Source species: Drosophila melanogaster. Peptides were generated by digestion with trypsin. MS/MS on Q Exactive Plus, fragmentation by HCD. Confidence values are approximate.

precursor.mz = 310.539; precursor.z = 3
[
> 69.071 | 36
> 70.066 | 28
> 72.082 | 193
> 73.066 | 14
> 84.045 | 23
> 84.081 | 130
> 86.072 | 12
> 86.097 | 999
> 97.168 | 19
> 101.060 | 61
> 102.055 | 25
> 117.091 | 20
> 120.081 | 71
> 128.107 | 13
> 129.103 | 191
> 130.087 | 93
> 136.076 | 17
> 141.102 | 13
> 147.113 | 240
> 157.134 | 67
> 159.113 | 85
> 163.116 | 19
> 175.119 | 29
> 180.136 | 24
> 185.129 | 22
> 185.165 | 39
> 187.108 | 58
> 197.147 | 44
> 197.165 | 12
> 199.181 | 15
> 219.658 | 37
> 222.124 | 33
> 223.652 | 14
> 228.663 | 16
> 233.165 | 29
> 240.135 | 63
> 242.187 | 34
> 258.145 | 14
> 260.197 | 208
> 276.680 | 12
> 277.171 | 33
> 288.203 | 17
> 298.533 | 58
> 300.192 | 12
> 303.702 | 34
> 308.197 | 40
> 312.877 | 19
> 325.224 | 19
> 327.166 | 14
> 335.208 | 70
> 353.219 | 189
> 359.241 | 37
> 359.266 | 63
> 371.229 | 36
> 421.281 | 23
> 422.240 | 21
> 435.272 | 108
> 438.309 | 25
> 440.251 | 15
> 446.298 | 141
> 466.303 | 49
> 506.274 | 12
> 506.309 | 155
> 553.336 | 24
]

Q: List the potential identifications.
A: EKLLSVIK
Estimated probability: 0.99

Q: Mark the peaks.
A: 147.113: y1, 260.197: y2, 359.266: y3, 180.136: y3++, 446.298: y4, 223.652: y4++, 258.145: b2, 371.229: b3, 129.103: y1-H2O, 130.087: y1-NH3, 242.187: y2-H2O, 240.135: b2-H2O, 353.219: b3-H2O, 466.303: b4-H2O, 553.336: b5-H2O, 277.171: b5-H2O++, 102.055: a1, 159.113: int(SV-CO), 187.108: int(SV), 300.192: int(LSV), 72.082: imm(V), 84.045: imm(E-H2O), 84.081: imm(K-NH3), 86.097: imm(L/I)

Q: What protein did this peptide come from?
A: Serine/threonine-protein phosphatase 4 regulatory subunit 2 (PPP4R2r, Q9W2U4), residues 55 to 62.